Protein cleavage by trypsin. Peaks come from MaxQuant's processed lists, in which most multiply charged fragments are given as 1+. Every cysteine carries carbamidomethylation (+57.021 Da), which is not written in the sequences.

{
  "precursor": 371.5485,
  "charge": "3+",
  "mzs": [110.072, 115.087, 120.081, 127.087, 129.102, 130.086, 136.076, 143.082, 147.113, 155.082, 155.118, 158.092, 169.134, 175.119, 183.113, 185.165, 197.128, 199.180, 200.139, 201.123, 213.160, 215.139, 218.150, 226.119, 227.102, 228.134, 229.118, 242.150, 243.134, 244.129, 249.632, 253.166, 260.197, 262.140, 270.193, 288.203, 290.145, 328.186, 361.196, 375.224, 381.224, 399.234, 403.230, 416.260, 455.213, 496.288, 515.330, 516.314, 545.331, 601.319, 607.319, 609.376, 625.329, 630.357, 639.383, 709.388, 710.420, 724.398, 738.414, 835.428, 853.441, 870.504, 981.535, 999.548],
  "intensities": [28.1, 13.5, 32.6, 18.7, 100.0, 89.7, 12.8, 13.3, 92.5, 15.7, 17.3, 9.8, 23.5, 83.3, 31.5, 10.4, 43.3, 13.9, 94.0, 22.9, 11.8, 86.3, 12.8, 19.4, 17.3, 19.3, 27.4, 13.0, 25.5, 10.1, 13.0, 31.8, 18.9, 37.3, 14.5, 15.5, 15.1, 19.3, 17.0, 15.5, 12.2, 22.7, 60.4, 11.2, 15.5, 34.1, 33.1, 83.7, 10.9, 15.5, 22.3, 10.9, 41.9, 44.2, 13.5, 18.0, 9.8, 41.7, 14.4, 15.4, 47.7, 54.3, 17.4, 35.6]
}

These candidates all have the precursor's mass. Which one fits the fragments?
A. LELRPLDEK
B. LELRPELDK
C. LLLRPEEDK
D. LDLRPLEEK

B, that is, LELRPELDK. Matched ions (b and y): 6 for A, 9 for B, 3 for C and 3 for D.

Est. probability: 99%
Ions assigned: 129.10: y1-18, 130.09: y1-17, 147.11: y1, 215.14: a2, 243.13: b2, 244.13: y2-18, 262.14: y2, 361.20: b6-17(2+), 375.22: y3, 381.22: int. ELR-18, 399.23: int. ELR, 455.21: int. PELD, 496.29: int. ELRP, 601.32: y5, 609.38: b5, 710.42: a6, 738.41: b6, 870.50: y7, 981.54: y8-18, 999.55: y8